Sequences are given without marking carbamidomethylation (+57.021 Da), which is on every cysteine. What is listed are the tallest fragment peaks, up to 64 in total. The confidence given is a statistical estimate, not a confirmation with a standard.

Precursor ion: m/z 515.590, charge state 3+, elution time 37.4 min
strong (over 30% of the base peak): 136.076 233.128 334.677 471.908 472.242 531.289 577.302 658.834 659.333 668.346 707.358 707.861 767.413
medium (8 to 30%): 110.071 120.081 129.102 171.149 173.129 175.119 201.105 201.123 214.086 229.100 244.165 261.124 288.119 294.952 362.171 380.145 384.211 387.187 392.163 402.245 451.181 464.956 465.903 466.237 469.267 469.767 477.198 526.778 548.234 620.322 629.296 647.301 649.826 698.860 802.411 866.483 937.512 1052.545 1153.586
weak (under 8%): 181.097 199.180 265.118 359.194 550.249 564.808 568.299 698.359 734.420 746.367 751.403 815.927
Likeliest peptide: MPYTDAVVHEVQR
Chance of being right: 99%
Mods: none
Molecular formula: C67H105N19O21S
Calculated mass: 1543.7453 Da
Explained intensity: 83%
What each peak is: {"y5": 668.346, "y12^3 13C": 472.242, "y6": 767.413, "y10^2": 577.302, "y11^2 13C": 659.333, "y12^2 13C": 707.861, "y4": 531.289, "int(PY-28)": 233.128, "y12^3": 471.908, "y11^2": 658.834, "y5^2": 334.677, "y12^2": 707.358, "Y immonium": 136.076, "y7": 866.483, "y9": 1052.545, "y3": 402.245, "H immonium": 110.071, "y8^2 13C": 469.767, "int(PY)": 261.124, "int(PYTDAV)": 647.301, "y9^2": 526.778, "y8^2": 469.267, "y8": 937.512, "y10": 1153.586, "int(TDA)": 288.119, "y1": 175.119, "int(PYTDA)": 548.234, "a2": 201.105, "int(PYTD)": 477.198, "y6^2": 384.211, "b3": 392.163, "int(YTD)": 380.145, "int(TDAV)": 387.187, "int(PYT)": 362.171, "int(YTDA)": 451.181, "b2": 229.100, "y11-18^2": 649.826, "int(YT)": 265.118, "y12-18^2": 698.359, "y10-18^2": 568.299}

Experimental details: Derived from Homo sapiens. Fragmentation type: HCD.